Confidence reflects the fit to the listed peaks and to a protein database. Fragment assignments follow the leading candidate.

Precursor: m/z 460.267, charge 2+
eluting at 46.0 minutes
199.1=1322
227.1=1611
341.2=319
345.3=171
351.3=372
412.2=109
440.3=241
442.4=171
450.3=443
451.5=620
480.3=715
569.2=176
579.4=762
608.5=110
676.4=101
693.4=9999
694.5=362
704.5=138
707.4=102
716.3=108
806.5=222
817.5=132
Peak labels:
y3 +FGK	351.3
y4 +E	480.3
y5 +V	579.4
y6 +N	693.4
y7 +I	806.5
b2 +LI	227.1
b3 +N	341.2
b4 +V	440.3
a2	199.1
precursor-18^2+	451.5
y6 M+1	694.5
Plausible peptides: {"LINVEFGK": "99%"}
Formula: C43H70N10O12
Calculated mass: 918.5175 Da
Matched intensity: 90%
Bond coverage: 5 of 7
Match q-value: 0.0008
Stretches of unproven order: F6-K8

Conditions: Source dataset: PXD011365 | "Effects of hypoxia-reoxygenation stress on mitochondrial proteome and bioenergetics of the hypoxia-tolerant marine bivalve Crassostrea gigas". The sample under study is from Magallana gigas. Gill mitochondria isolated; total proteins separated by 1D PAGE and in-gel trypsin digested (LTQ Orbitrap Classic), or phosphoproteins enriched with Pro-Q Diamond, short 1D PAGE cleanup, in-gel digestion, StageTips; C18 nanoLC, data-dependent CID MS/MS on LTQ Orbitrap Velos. Sample details: material: gill mitochondria. Protein digestion was performed with trypsin. Precursor fragmentation: CID. MS2 resolution: low (0.5 m/z tolerance).